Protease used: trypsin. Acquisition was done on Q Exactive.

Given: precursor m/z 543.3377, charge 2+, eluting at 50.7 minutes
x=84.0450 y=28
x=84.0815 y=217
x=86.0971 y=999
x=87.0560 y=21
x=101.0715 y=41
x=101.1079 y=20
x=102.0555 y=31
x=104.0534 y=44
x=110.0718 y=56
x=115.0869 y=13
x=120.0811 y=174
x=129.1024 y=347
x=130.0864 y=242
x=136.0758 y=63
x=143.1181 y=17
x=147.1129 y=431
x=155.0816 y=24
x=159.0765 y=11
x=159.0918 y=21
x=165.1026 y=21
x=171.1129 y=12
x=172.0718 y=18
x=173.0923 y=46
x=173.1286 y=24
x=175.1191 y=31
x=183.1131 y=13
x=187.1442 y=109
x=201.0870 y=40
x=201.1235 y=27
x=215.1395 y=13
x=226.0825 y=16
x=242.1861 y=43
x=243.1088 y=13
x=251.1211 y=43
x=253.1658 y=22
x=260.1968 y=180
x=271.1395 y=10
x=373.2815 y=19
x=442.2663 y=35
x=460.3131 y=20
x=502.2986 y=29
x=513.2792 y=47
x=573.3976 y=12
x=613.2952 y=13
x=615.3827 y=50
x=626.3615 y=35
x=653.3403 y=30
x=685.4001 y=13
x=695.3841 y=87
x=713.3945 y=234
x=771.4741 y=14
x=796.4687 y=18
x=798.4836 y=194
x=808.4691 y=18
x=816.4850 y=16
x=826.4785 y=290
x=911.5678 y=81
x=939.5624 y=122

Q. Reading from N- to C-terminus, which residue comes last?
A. Lysine [K].

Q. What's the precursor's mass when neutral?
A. 1084.661 Da, which is the difference m/z − 1.00728 multiplied by 2.

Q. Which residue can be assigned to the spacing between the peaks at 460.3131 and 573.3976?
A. The separation is 113.0845, consistent with leucine or isoleucine (L/I) at residue mass 113.0841.

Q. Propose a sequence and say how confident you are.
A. {"LRNEISILK": "secure, 99%"}

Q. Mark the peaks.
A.
84.0450 → imm(E-H2O)
84.0815 → imm(K-NH3)
86.0971 → imm(L/I)
87.0560 → imm(N)
101.1079 → imm(K)
102.0555 → imm(E)
129.1024 → y1-H2O
130.0864 → y1-NH3
147.1129 → y1
173.1286 → int IS-CO
183.1131 → int IS-H2O
201.1235 → int IS
242.1861 → y2-H2O
253.1658 → b2-NH3
260.1968 → y2
373.2815 → y3
460.3131 → y4
513.2792 → b4
573.3976 → y5
626.3615 → b5
685.4001 → a6
695.3841 → b6-H2O
713.3945 → b6
798.4836 → a7
808.4691 → b7-H2O
816.4850 → y7
826.4785 → b7
911.5678 → a8
939.5624 → b8

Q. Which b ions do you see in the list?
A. b4, b5, b6, b7 and b8.